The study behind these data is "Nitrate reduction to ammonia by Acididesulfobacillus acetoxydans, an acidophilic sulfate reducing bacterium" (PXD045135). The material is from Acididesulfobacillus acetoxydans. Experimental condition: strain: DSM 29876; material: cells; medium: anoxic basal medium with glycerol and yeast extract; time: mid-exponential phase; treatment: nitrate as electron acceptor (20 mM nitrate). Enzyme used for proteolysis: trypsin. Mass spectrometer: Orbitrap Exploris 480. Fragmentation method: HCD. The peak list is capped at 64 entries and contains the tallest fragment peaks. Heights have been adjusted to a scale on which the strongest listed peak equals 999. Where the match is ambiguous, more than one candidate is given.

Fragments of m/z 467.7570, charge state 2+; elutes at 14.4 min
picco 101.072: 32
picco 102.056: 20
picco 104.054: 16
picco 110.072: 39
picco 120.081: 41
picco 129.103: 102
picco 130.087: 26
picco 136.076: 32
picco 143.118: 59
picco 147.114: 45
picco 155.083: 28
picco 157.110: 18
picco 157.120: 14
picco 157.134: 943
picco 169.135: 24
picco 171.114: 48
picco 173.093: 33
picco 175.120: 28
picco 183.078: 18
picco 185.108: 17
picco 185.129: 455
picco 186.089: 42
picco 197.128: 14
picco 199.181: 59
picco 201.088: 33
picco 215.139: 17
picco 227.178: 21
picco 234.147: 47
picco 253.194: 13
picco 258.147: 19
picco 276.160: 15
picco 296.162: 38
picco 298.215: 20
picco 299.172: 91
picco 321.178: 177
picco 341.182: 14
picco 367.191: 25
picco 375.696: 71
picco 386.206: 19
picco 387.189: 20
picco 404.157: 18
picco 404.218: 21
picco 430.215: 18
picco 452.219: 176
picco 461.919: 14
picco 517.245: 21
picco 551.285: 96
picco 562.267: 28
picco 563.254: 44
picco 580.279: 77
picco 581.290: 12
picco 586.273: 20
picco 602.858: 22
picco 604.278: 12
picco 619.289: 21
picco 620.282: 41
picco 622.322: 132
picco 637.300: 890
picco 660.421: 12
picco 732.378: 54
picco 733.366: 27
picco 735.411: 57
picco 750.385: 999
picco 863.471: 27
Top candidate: ALLGQMSSK - 0.99
Formula: C39H71N11O13S | Precursor mass error: +4.4 ppm | Explained intensity: 82% | Cleavages seen: 8 of 8 | Protein's organism: Acididesulfobacillus acetoxydans | Residues the ladder does not order: none
Ion assignments: 101.072: imm Q, 104.054: imm M, 129.103: y1-H2O, 130.087: y1-NH3, 143.118: internal LG-CO, 147.114: y1, 157.134: a2, 171.114: internal LG, 185.129: b2, 186.089: internal GQ, 199.181: internal LL-CO, 227.178: internal LL, 234.147: y2, 298.215: b3, 299.172: internal LGQ, 321.178: y3, 375.696: y7++, 430.215: internal LGQM, 452.219: y4, 562.267: y5-H2O, 563.254: y5-NH3, 580.279: y5, 619.289: y6-H2O, 637.300: y6, 732.378: y7-H2O, 733.366: y7-NH3, 750.385: y7, 863.471: y8